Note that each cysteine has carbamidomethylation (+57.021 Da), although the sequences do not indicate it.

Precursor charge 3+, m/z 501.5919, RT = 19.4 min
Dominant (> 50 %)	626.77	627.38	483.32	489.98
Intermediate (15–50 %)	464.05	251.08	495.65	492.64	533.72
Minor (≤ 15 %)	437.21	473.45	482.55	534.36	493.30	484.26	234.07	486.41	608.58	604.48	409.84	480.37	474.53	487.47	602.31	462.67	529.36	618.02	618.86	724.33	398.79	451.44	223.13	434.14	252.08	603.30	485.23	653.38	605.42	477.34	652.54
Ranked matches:
1. LHWAAGAGHEQAVR	99%
Calculated monoisotopic mass: 1501.7538 Da; Precursor mass error: +0.0 ppm; Bond coverage: 8 of 13; Measured neutral mass: 1501.754 Da; Specificity: one end was not made by the enzyme; Stretches of unproven order: G8-H9, Q11-R14
Explained peaks: 626.77 = y12 2+ | 464.05 = y13 3+ | 251.08 = b2 | 495.65 = p-H2O 3+ | 533.72 = y11 2+ | 437.21 = b3 | 473.45 = y4 | 602.31 = y5 | 462.67 = y9 2+ | 398.79 = y7 2+ | 451.44 = b9 2+ | 223.13 = a2 | 434.14 = y8 2+

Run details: Sample details: run type: standard; material: synthetic tryptic peptide pool. The spectra come from Orbitrap Fusion ETD, and fragmentation was by CID. Fragments were measured at unit resolution, so match them within 0.5 m/z. Origin: chemical peptide synthesis.